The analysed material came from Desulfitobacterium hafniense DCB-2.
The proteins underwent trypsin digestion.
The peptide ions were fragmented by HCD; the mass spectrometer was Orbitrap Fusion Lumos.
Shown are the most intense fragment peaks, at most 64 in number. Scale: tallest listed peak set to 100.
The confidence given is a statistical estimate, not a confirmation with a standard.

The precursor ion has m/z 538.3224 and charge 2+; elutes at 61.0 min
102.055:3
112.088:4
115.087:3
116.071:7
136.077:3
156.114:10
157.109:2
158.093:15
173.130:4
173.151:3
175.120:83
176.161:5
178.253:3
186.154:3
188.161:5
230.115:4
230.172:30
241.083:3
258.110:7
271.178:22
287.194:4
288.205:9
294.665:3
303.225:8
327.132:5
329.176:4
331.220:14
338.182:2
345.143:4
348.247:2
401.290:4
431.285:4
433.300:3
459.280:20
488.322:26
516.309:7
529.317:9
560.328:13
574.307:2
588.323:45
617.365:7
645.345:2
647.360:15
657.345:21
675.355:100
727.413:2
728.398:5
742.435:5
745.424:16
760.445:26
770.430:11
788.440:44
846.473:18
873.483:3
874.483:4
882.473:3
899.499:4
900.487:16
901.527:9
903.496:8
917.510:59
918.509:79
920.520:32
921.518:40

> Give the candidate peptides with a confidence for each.
#1 [TMT6plex]-TQESILR | very high, 99%

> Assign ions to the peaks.
175.120 y1 | 288.205 y2 | 401.290 y3 | 488.322 y4 | 617.365 y5 | 745.424 y6 | 331.220 b1 | 459.280 b2 | 588.323 b3 | 675.355 b4 | 788.440 b5 | 901.527 b6 | 157.109 y1-H2O | 158.093 y1-NH3 | 271.178 y2-NH3 | 727.413 y6-H2O | 728.398 y6-NH3 | 657.345 b4-H2O | 770.430 b5-H2O | 303.225 a1 | 431.285 a2 | 560.328 a3 | 647.360 a4 | 760.445 a5 | 529.317 p-H2O++ | 230.115 internal QE-CO | 258.110 internal QE | 327.132 internal QES-H2O | 345.143 internal QES | 102.055 imm. E | 112.088 imm. R-NH3 | 230.172 tag ion

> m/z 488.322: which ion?
The ion y4 gives the peak at m/z 488.322; it corresponds to the last 4 residues (SILR), charge 1+.

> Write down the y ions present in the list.
y1, y2, y3, y4, y5 and y6.

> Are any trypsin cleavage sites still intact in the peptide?
Missed cleavages: none.

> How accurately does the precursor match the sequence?
m/z (calc) = 538.3191; error = +6.2 ppm.